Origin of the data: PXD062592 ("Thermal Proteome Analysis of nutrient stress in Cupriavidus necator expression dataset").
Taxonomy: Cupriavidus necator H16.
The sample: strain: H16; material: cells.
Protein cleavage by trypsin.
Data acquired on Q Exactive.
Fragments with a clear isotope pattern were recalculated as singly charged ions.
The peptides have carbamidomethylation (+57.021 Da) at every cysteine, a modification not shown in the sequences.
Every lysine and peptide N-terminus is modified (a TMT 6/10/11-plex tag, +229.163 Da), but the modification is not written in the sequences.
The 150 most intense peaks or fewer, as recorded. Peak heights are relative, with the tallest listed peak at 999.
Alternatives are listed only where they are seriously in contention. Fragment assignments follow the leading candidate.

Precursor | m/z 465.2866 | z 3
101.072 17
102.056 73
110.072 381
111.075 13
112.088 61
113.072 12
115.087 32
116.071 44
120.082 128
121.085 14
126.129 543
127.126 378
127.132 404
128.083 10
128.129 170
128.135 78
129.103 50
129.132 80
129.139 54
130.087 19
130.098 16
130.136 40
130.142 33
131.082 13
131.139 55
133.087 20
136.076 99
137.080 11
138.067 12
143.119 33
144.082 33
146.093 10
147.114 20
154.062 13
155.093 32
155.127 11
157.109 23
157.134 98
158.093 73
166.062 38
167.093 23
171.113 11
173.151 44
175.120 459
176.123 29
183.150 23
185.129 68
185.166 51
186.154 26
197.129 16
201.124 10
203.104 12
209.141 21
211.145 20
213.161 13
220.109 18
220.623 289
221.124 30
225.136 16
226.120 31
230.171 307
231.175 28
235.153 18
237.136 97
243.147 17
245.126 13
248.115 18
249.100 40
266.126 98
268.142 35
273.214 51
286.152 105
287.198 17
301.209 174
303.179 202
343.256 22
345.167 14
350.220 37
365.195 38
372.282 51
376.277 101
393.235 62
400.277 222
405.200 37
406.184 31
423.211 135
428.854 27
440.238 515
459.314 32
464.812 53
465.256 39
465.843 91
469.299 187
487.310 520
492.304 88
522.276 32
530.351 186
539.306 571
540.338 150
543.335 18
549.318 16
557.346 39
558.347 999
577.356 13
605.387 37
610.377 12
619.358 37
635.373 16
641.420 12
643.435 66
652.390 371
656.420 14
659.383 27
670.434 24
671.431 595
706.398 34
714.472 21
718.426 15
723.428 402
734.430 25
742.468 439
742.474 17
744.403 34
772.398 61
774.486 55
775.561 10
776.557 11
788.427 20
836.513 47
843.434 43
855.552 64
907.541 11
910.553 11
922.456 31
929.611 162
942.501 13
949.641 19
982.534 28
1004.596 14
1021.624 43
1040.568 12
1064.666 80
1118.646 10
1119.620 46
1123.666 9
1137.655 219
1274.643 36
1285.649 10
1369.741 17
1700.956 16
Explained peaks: {"558.347": "b4", "671.431": "b5", "539.306": "y4", "126.129": "tag reporter", "487.310": "b3", "440.238": "y3", "175.120": "y1", "742.468": "b6", "127.132": "tag reporter", "723.428": "y6", "110.072": "immonium H", "127.126": "tag reporter", "652.390": "y5", "230.171": "whole tag", "220.623": "y3^2", "400.277": "b2", "303.179": "y2", "469.299": "b3-18", "530.351": "a4", "301.209": "b1", "128.129": "tag reporter", "540.338": "b4-18", "423.211": "y3-17", "286.152": "y2-17", "157.134": "AL-28 internal", "266.126": "HQ internal", "237.136": "VH internal", "129.132": "tag reporter", "128.135": "tag reporter", "158.093": "y1-17", "185.129": "AL internal", "643.435": "a5", "855.552": "b7", "112.088": "immonium R-17", "131.139": "tag reporter", "129.139": "tag reporter", "273.214": "a1", "185.166": "LV-28 internal", "372.282": "a2", "836.513": "y7", "130.136": "tag reporter", "365.195": "VHQ internal", "350.220": "LVH internal", "706.398": "y6-17", "130.142": "tag reporter", "459.314": "a3", "522.276": "y4-17", "221.124": "y3^2 13C", "176.123": "y1 13C", "231.175": "whole tag 13C", "157.109": "y1-18", "209.141": "VH-28 internal", "714.472": "a6", "101.072": "immonium Q", "213.161": "LV internal", "111.075": "immonium H 13C", "610.377": "b10^2", "907.541": "y8"}
Match: AVSALALVHQR
Assignment confidence: confident
Chemical formula: C59[13C]4H109N18[15N]O16 | Mass error: -1.8 ppm | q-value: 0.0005 | Protein match: Glutamate synthase [NADPH] large chain (gltB1, Q0K672) | Taxon: Cupriavidus necator | Neutral mass: 1392.838 Da